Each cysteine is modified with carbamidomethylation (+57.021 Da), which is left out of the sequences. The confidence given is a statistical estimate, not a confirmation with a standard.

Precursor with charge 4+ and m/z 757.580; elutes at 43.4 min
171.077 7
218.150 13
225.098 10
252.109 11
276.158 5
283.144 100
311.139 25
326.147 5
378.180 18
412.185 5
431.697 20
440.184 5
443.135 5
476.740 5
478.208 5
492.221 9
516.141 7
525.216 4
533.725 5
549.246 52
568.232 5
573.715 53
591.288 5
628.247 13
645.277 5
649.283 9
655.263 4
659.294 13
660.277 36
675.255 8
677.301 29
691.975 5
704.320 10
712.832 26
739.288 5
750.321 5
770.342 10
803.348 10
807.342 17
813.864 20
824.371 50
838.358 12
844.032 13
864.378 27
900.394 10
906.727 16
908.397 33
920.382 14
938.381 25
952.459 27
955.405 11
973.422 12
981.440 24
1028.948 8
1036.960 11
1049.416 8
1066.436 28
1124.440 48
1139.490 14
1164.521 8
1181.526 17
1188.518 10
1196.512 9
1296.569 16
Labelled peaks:
218.150	y2 +AK
378.180	y3 +C
492.221	y4 +N
549.246	y5 +G
677.301	y6 +Q
824.371	y7 +F
952.459	y8 +K
476.740	y8++
1181.526	y10 +ND
1296.569	y11 +D
712.832	y12++ +K
770.342	y13++ +D
813.864	y14++ +S
864.378	y15++ +T
981.440	y17++ +FS
1139.490	y20++ +GMQ
1196.512	y21++ +N
311.139	b2 +FY
412.185	b3 +T
750.321	b6 +SHN
807.342	b7 +G
938.381	b8 +M
1066.436	b9 +Q
533.725	b9++
660.277	y6-NH3
1164.521	y10-NH3
704.320	y12-NH3++
1036.960	y18-NH3++
920.382	b8-H2O
1049.416	b9-NH3
525.216	b9-NH3++
283.144	a2
225.098	internal-SH
252.109	internal-HN
326.147	internal-TSH
440.184	internal-TSHN
Peptide call: FYTSHNGMQFSTSDKDNDKFQGNCAK (almost certain)
Bond coverage: 20 of 25 | Observed mass: 3026.291 Da | Residues whose order the peaks leave open: F1-Y2, S4-H5, F10-S11, N17-D18, A25-K26

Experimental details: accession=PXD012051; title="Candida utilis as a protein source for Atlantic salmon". Species of origin: Salmo salar. Sample conditions: material: blood plasma. Enzyme used for proteolysis: trypsin. These spectra were measured on Q Exactive.